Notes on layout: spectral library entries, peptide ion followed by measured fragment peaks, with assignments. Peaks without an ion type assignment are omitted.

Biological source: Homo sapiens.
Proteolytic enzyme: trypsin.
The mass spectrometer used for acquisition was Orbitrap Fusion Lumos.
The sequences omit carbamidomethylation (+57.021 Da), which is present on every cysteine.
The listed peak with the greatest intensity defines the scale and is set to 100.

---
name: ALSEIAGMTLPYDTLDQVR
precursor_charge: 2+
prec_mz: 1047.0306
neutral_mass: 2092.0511
ions:
- [157.133, 5, "a2"]
- [175.118, 6, "y1"]
- [185.128, 8, "b2"]
- [217.082, 7, "internal SE"]
- [254.150, 5, "b3-H2O"]
- [272.160, 4, "b3"]
- [274.188, 3, "y2"]
- [312.156, 5, "internal LSE-H2O"]
- [330.166, 11, "internal LSE"]
- [383.192, 18, "b4-H2O"]
- [401.203, 19, "b4"]
- [402.246, 17, "y3"]
- [458.225, 2, "internal TLDQ"]
- [486.292, 6, "a5"]
- [496.277, 4, "b5-H2O"]
- [514.289, 4, "b5"]
- [517.276, 5, "y4"]
- [567.309, 3, "b6-H2O"]
- [585.326, 3, "b6"]
- [624.333, 2, "b7-H2O"]
- [630.360, 3, "y5"]
- [642.343, 3, "b7"]
- [731.404, 24, "y6"]
- [773.385, 3, "b8"]
- [846.432, 5, "y7"]
- [856.419, 6, "b9-H2O"]
- [874.441, 2, "b9"]
- [969.511, 2, "b10-H2O"]
- [1088.530, 2, "y9-H2O"]
- [1089.527, 4, "y9-NH3"]
- [1106.546, 100, "y9"]
- [1219.630, 22, "y10"]
- [1320.678, 44, "y11"]
- [1451.716, 11, "y12"]
- [1490.743, 3, "y13-H2O"]
- [1491.722, 4, "y13-NH3"]
- [1508.739, 41, "y13"]
- [1561.773, 2, "y14-H2O"]
- [1562.765, 3, "y14-H2O M+1"]
- [1579.775, 32, "y14"]
- [1692.861, 3, "y15"]
- [1693.871, 4, "y15 M+1"]
Posterior probability: 99%

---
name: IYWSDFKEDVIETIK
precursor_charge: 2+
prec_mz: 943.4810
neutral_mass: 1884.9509
ions:
- [159.091, 100, "imm(W)"]
- [249.159, 100, "a2"]
- [260.196, 20, "y2"]
- [277.154, 59, "b2"]
- [350.147, 12, "internal YW"]
- [361.244, 43, "y3"]
- [371.135, 9, "internal WSD-H2O"]
- [389.145, 22, "internal WSD"]
- [463.232, 15, "b3"]
- [472.276, 15, "y4-H2O"]
- [490.287, 33, "y4"]
- [550.262, 10, "b4"]
- [603.376, 19, "y5"]
- [665.291, 7, "b5"]
- [668.847, 8, "y11²⁺"]
- [702.443, 15, "y6"]
- [712.369, 25, "y12²⁺"]
- [796.409, 12, "y13-H2O²⁺"]
- [805.407, 90, "y13²⁺"]
- [812.356, 7, "b6"]
- [817.472, 20, "y7"]
- [886.941, 46, "y14²⁺"]
- [928.490, 14, "y8-H2O"]
- [934.465, 28, "prec-H2O²⁺"]
- [946.508, 48, "y8"]
- [1074.599, 54, "y9"]
- [1184.524, 21, "b9"]
- [1221.669, 43, "y10"]
- [1283.596, 35, "b10"]
- [1336.696, 28, "y11"]
- [1396.671, 19, "b11"]
- [1405.727, 13, "y12-H2O"]
- [1423.727, 77, "y12"]
- [1525.716, 11, "b12"]
- [1608.762, 12, "b13-H2O"]
- [1609.798, 51, "y13"]
- [1626.779, 10, "b13"]
Posterior probability: 99%

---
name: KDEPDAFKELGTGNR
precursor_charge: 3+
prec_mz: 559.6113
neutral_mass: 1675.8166
ions:
- [175.118, 21, "y1"]
- [213.086, 11, "internal PD"]
- [226.118, 9, "b2-H2O"]
- [227.101, 10, "b2-NH3"]
- [244.129, 10, "b2"]
- [284.123, 13, "b5-H2O²⁺"]
- [346.183, 13, "y3"]
- [373.172, 10, "b3"]
- [431.191, 11, "internal PDAF"]
- [437.741, 13, "y8²⁺"]
- [447.231, 15, "y4"]
- [504.252, 100, "y5"]
- [530.752, 10, "b9²⁺"]
- [531.255, 11, "b9²⁺ M+1"]
- [546.794, 12, "y10²⁺"]
- [553.937, 29, "prec-NH3³⁺"]
- [585.249, 10, "b5"]
- [617.336, 86, "y6"]
- [652.833, 42, "y12²⁺"]
- [656.289, 16, "b6"]
- [708.349, 16, "y13-H2O²⁺"]
- [728.370, 9, "y7-H2O"]
- [746.379, 82, "y7"]
- [774.866, 23, "y14²⁺"]
- [775.367, 29, "a7"]
- [803.358, 33, "b7"]
- [874.473, 29, "y8"]
- [931.451, 8, "b8"]
- [1021.536, 10, "y9"]
Posterior probability: 99%